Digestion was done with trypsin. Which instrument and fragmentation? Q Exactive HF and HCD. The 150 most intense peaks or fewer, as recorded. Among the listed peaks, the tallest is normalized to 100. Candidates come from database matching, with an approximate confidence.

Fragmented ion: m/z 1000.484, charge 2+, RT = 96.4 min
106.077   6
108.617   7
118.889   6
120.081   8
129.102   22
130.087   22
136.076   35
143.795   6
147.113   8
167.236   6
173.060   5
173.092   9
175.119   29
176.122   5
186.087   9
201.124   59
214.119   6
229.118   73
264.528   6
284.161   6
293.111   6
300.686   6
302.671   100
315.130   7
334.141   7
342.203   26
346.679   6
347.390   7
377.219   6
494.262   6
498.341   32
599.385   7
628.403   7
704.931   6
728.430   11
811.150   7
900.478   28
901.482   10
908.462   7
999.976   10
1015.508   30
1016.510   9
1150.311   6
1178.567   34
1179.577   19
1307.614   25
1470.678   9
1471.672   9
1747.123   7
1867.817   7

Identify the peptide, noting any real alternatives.
DLLSTYEYDGDETPIIR
Confidence: 0.99
Next best: none

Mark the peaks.
175.12: y1, 498.34: y4, 599.39: y5, 728.43: y6, 900.48: y8, 1015.51: y9, 1178.57: y10, 1307.61: y11, 1470.68: y12, 229.12: b2, 342.20: b3, 201.12: a2, 293.11: int. YE, 136.08: imm(Y), 176.12: y1 isotope, 901.48: y8 isotope, 1016.51: y9 isotope, 1179.58: y10 isotope, 1471.67: y12 isotope